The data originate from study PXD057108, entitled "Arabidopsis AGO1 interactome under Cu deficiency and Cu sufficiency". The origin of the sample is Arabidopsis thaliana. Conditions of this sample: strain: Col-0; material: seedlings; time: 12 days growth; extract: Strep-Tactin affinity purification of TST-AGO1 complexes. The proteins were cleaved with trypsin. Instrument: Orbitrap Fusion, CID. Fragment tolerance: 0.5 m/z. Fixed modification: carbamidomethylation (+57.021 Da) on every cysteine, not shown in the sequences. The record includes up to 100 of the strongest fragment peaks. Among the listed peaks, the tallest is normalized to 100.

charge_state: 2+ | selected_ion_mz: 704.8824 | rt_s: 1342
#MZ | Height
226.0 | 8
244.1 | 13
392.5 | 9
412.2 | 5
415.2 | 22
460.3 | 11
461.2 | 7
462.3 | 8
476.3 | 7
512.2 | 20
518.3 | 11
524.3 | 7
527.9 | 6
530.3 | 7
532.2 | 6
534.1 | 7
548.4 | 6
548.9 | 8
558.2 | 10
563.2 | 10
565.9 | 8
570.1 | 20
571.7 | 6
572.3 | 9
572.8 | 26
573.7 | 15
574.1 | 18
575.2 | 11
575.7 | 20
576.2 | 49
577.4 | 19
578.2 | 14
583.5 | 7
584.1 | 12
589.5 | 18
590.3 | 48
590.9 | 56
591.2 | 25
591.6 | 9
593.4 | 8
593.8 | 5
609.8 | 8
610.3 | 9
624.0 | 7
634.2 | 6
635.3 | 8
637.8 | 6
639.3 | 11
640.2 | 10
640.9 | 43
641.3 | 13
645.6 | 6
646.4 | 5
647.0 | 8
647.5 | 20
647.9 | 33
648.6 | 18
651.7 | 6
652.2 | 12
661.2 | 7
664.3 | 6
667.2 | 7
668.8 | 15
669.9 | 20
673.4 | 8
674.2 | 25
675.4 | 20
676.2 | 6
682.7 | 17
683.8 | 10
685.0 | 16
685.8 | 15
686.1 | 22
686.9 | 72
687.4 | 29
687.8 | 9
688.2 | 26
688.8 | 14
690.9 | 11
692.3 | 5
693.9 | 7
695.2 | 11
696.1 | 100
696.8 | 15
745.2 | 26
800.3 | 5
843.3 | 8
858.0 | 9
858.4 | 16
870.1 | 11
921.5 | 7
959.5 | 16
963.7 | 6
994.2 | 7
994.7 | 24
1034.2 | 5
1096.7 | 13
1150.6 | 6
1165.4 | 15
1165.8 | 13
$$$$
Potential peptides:
#1 KLAHTLSQDGNPK: 0.99
Elemental formula: C60H101N19O20; Monoisotopic mass: 1407.7470 Da; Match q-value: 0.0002; Residues whose order the peaks leave open: L2-A3, S7-Q8, G10-N11, P12-K13
Interpreted peaks: 244.1 is y2+; 415.2 is y4+; 530.3 is y5+; 745.2 is y7+; 858.4 is y8+; 959.5 is y9+; 1096.7 is y10+; 548.9 is y10++; 640.9 is y12++; 664.3 is b6+; 994.7 is b9+; 1165.4 is b11+; 512.2 is y5-H2O+; 1150.6 is y11-NH3+; 534.1 is b5-NH3+; 646.4 is b6-H2O+; 696.1 is p-H2O++